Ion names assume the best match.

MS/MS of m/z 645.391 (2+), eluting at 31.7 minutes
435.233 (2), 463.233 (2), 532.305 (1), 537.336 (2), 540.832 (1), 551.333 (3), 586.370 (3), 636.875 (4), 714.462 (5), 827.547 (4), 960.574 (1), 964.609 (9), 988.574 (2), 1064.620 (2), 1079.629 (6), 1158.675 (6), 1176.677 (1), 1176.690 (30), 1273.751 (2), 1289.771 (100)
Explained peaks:
586.370  y5
714.462  y6 +K
827.547  y7 +I
964.609  y8 +H
1079.629  y9 +D
1176.690  y10 +P
463.233  b4
988.574  b8
551.333  b9++ +L
1158.675  b10 +G
960.574  a8
636.875  precursor-NH3++
1289.771  precursor
Best match: IPDHIKRQLGL
Reliability: almost certain
Intensity explained: 94% | Observed mass: 1288.767 Da | Order not fixed by the main ion series: R7-Q8

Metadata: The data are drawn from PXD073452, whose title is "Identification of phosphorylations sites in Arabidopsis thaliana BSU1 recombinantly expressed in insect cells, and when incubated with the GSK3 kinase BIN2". The sample derives from Arabidopsis thaliana. Recombinant proteins run on SDS-PAGE, Coomassie-stained bands excised and digested with trypsin or chymotrypsin; nano-LC C18 reversed-phase separation with data-dependent MS/MS on a timsTOF Pro (PASEF) or Orbitrap Fusion (HCD, ion trap MS2). Protease used: chymotrypsin.